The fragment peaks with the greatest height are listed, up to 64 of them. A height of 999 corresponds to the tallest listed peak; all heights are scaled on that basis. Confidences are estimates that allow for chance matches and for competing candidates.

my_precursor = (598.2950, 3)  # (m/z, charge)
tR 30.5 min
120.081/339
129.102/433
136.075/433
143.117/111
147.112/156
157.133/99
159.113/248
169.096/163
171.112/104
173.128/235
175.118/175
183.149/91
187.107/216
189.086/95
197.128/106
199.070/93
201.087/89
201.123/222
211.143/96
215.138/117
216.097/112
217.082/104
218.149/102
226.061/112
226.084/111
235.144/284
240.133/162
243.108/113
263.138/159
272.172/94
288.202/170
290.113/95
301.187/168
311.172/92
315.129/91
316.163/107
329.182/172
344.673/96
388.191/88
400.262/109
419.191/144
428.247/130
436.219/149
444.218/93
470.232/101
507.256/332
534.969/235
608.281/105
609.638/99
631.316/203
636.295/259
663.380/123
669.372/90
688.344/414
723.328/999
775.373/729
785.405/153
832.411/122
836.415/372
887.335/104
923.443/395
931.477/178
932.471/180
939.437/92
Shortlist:
  VSAGLAENQSLSEAW[Dioxidation]AK | probable
Chemical formula: C76H121N21O29
Monoisotopic mass: 1791.8639 Da
Bonds covered: 10 of 16
Assigned peaks:
129.102 y1-18
147.112 y1
159.113 a2
169.096 b2-18
187.107 b2
201.123 y2-17
216.097 int SAG
218.149 y2
240.133 b3-18
311.172 int QSL-18
315.129 int AEN
329.182 int QSL
419.191 y3-17
428.247 b5
436.219 y3
507.256 y4
636.295 y5
723.328 y6
836.415 y7
923.443 y8

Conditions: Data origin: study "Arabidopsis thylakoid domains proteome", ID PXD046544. The material is from Arabidopsis thaliana. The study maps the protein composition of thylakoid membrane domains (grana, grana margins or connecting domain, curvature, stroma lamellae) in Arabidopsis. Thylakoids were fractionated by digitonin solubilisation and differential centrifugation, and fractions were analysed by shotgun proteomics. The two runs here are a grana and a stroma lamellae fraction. The sample: strain: Col-0; genotype: wild type; material: thylakoid grana fraction. Enzyme used for proteolysis: trypsin. Instrument: Q Exactive, HCD.